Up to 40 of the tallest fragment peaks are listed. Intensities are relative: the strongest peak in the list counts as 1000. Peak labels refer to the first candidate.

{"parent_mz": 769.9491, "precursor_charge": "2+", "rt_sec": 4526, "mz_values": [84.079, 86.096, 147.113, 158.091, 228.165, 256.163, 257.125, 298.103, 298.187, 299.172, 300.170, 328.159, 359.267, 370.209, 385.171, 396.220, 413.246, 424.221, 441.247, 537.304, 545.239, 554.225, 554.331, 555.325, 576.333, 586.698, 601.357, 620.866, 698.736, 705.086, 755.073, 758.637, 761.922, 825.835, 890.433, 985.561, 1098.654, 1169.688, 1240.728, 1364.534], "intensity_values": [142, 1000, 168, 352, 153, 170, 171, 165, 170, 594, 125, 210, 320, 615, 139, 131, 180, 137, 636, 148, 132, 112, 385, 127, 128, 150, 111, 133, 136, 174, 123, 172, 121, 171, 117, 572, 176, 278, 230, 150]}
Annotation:
ion	m/z
y1 +K	147.113
y3 +LV	359.267
y9	985.561
y10 +I	1098.654
y11 +A	1169.688
y12 +A	1240.728
y12^2	620.866
b3 +NAL	299.172
b4 +A	370.209
b5 +A	441.247
b6 +I	554.331
b5-17	424.221
b6-17	537.304
a2	158.091
internal ALA	256.163
imm(L/I)	86.096
First choice: NALAAIGNDQVILVK (90%)
PTMs: none
Monoisotopic mass: 1537.8828 Da
Explained intensity: 63%
Backbone bonds with an ion: 6 of 14
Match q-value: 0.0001
Protein match: ABC-type glutamine/glutamate/polar amino acids transport system, permease protein (glnP, I3R7B5)
Location: 200-214
Species: Haloferax mediterranei
Precursor neutral mass: 1537.884 Da

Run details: The sample originates from Haloferax mediterranei ATCC 33500. Sample conditions: strain: R-4 (ATCC 33500); material: membrane fraction (detergent micelles); genotype: wild type; treatment: anaerobic with 50 mM nitrate (denitrifying); time: 6 days anaerobic incubation; medium: 20% salt water with 0.5% yeast extract; extract: Triton X-100 solubilised membrane proteins; method: reversed-phase peptide LC, positive ESI QTOF, Auto MS/MS. The proteins underwent trypsin digestion. Fragmentation type: CID.